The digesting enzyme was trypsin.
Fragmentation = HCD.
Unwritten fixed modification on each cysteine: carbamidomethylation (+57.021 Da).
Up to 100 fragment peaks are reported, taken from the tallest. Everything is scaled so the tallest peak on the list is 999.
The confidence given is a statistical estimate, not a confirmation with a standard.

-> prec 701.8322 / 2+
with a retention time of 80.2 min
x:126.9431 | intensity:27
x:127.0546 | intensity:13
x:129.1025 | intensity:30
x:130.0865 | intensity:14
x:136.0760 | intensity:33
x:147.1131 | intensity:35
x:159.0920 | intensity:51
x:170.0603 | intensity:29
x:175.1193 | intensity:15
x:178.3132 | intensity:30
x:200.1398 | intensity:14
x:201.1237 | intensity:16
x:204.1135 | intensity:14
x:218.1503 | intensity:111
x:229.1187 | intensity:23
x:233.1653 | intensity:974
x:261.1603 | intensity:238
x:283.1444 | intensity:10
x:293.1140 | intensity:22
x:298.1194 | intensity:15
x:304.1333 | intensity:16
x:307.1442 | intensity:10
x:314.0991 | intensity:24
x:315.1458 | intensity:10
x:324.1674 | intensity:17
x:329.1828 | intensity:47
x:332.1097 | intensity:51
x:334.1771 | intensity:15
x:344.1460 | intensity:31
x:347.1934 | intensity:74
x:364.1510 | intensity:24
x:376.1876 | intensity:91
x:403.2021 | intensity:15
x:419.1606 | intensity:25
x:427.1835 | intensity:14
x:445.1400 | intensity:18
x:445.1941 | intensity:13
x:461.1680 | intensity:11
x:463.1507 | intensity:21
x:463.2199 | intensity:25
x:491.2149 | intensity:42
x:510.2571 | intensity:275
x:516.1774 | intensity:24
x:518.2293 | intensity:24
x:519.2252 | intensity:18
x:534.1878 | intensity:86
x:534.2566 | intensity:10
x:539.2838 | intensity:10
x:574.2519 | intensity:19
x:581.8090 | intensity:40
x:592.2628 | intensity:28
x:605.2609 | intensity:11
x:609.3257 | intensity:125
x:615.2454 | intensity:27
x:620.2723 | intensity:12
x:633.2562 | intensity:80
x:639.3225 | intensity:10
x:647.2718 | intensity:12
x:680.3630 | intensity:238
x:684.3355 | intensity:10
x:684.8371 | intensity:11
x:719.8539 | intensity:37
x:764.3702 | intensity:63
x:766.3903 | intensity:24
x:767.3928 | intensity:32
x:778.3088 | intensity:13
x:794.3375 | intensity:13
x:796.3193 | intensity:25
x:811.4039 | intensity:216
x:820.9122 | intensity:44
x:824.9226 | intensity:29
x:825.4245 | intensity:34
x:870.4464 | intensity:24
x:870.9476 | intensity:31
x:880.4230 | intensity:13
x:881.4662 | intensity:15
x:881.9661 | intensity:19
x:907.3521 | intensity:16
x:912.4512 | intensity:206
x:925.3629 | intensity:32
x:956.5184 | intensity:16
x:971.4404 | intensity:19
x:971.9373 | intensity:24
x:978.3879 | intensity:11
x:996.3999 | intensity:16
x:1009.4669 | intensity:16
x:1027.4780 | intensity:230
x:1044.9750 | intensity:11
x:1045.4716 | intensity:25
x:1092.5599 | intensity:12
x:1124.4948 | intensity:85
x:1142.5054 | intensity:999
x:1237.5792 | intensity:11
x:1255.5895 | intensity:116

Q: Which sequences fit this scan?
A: {"FLN[Deamidated]DTMAVYEAK": "99%"}

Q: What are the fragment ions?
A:
y1-H2O: 129.1025
y1-NH3: 130.0865
Imm-Y: 136.0760
y1: 147.1131
y2-H2O: 200.1398
y2-NH3: 201.1237
y2: 218.1503
LN[Deamidated] internal: 229.1187
a2: 233.1653
b2: 261.1603
YE internal: 293.1140
TMA internal: 304.1333
N[Deamidated]DT-H2O internal: 314.0991
y3-H2O: 329.1828
N[Deamidated]DT internal: 332.1097
AVY internal: 334.1771
LN[Deamidated]D internal: 344.1460
y3: 347.1934
YEA internal: 364.1510
b3: 376.1876
TMAV internal: 403.2021
DTMA internal: 419.1606
LN[Deamidated]DT internal: 445.1941
N[Deamidated]DTM internal: 463.1507
a4: 463.2199
b4: 491.2149
y4: 510.2571
b5-H2O: 574.2519
b5: 592.2628
y5: 609.3257
y6: 680.3630
b7: 794.3375
y7: 811.4039
y8: 912.4512
y9-H2O: 1009.4669
y9: 1027.4780
y10-H2O: 1124.4948
y10: 1142.5054
y11-H2O: 1237.5792
y11: 1255.5895

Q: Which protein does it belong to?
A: Kallistatin (SERPINA4, P29622), residues 155 to 166.